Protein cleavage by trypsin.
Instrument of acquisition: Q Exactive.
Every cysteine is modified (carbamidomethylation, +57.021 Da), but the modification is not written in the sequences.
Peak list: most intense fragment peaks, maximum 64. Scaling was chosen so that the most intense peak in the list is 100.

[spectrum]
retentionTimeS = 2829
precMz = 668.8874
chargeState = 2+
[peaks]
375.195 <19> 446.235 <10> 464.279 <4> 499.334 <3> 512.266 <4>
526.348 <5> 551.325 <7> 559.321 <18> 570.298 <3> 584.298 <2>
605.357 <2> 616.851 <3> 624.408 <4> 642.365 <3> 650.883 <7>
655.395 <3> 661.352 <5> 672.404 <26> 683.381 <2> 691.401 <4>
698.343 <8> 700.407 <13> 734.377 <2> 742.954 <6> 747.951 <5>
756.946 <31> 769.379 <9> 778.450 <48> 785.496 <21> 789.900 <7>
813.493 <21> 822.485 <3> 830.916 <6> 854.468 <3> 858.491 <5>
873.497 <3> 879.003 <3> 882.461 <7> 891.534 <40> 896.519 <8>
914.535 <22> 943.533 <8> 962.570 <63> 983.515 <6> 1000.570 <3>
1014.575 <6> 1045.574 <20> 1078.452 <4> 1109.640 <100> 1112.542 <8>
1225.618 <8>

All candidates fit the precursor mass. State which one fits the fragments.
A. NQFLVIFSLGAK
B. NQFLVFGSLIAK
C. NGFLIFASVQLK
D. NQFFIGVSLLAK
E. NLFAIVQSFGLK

Best fit: E
b and y ions matched: 0 for A, 0 for B, 0 for C, 0 for D and 10 for E.

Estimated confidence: 99%
Ions assigned:
- 464.279: y4
- 551.325: y5
- 778.450: y7
- 891.534: y8
- 962.570: y9
- 1109.640: y10
- 375.195: b3
- 446.235: b4
- 559.321: b5
- 873.497: b8